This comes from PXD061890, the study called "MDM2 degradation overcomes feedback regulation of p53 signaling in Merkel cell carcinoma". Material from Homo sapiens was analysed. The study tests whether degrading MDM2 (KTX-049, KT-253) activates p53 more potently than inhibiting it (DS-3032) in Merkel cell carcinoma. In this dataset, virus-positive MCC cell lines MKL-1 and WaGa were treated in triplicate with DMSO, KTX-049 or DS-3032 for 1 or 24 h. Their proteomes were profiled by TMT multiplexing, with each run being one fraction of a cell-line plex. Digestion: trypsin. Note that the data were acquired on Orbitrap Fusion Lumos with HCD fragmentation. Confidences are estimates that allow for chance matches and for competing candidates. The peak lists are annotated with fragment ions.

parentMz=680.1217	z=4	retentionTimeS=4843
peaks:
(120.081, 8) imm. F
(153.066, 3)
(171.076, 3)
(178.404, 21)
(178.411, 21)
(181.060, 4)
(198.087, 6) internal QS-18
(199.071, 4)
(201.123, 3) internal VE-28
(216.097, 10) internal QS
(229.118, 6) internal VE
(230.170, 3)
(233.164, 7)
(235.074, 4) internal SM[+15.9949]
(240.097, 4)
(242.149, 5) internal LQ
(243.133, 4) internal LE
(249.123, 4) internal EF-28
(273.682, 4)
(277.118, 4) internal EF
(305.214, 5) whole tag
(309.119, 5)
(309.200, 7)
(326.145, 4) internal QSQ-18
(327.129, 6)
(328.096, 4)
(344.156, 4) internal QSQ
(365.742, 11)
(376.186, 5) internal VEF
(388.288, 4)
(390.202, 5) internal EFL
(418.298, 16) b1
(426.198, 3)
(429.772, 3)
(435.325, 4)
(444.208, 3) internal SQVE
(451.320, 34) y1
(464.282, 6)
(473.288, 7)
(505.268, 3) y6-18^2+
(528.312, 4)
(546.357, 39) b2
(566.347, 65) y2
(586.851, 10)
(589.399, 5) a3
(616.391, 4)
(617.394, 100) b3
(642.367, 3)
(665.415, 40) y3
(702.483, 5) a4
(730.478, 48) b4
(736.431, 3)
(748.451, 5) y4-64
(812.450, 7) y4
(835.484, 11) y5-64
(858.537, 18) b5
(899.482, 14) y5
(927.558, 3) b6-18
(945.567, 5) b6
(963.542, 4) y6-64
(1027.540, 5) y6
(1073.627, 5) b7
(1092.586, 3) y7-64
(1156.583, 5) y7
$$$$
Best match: [+304.2071]-LQALQSQVEFLEQSM[+15.9949]VDK[+304.2071] (high, 99%)
Chemical formula: C107[13C]14H199N25[15N]4O38S
Bond coverage: 14 of 17
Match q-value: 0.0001
Source protein: Unconventional myosin-XVIIIa (MYO18A, Q92614)
Residues: 1797-1814
Species: Homo sapiens
Observed mass: 2716.458 Da
Order not fixed by the main ion series: V8-L11